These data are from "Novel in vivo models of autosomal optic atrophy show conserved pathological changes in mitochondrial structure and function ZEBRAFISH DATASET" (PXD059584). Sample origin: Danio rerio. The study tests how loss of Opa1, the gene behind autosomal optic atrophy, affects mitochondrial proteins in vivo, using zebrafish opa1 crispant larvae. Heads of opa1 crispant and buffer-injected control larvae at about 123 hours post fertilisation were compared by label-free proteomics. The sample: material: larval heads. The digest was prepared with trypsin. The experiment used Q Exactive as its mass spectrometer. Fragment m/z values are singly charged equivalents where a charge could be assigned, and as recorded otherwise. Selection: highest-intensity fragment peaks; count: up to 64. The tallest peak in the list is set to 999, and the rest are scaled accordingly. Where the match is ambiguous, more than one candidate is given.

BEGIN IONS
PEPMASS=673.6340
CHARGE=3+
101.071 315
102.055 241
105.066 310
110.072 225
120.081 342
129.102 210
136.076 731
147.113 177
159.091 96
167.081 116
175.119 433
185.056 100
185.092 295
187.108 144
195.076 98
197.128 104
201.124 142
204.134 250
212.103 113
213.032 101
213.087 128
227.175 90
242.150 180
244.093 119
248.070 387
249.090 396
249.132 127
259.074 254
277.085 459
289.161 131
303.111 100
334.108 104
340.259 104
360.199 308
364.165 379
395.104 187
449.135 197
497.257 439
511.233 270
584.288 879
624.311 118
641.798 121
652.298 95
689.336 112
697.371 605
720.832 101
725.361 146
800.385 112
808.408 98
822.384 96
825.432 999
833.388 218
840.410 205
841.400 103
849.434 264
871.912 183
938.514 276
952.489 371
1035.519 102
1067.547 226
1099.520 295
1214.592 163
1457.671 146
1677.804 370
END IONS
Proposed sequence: M[Oxidation]EGDLNEM[Oxidation]EIQLSHANR [confident, 99%]
Mods: oxidation on M1 and oxidation on M8; Calculated mass: 2017.8833 Da; Matched intensity: 51%; Bond coverage: 13 of 16; Measured neutral mass: 2017.880 Da
Ion assignments: 101.07 (imm(Q)); 102.06 (imm(E)); 110.07 (imm(H)); 175.12 (y1); 201.12 (internal LS); 213.09 (b2-CH4SO); 242.15 (internal IQ); 244.09 (internal NE); 249.09 (a2); 249.13 (y4 2+); 259.07 (b2-H2O); 277.09 (b2); 289.16 (y2); 334.11 (b3); 360.20 (y3); 449.14 (b4); 497.26 (y4); 584.29 (y5); 652.30 (precursor-CH4SO 3+); 697.37 (y6); 720.83 (y12-NH3 2+); 808.41 (y7-NH3); 825.43 (y7); 871.91 (y15 2+); 938.51 (y8); 1214.59 (y10); 1457.67 (y12)